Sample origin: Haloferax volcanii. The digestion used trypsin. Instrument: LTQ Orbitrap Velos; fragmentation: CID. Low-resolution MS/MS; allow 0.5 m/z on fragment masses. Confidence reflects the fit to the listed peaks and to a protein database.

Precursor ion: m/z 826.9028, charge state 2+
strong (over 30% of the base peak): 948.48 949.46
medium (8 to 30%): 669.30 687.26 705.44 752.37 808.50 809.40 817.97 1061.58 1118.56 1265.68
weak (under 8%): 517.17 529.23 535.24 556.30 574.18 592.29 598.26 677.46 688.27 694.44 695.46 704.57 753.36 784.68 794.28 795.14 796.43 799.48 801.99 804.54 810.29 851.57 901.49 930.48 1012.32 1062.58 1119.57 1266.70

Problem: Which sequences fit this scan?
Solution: SASAAFGLPVGGDAGGYR, confident

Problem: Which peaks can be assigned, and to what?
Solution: 752.37 [y(8)], 851.57 [y(9)], 948.48 [y(10)], 1061.58 [y(11)], 1118.56 [y(12)], 1265.68 [y(13)], 669.30 [y(14)++], 704.57 [y(15)++], 535.24 [b(6)], 592.29 [b(7)], 705.44 [b(8)], 901.49 [b(10)], 930.48 [y(10)-H2O], 687.26 [b(8)-H2O], 817.97 [prec-H2O++], 688.27 [b(8)-H2O isotope], 753.36 [y(8) isotope], 949.46 [y(10) isotope], 1062.58 [y(11) isotope], 1119.57 [y(12) isotope], 1266.70 [y(13) isotope]

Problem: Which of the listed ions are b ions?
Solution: b6, b7, b8 and b10.

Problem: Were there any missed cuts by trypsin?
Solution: It has none.

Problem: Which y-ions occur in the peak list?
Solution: y8, y9, y10, y11, y12, y13, y14 and y15.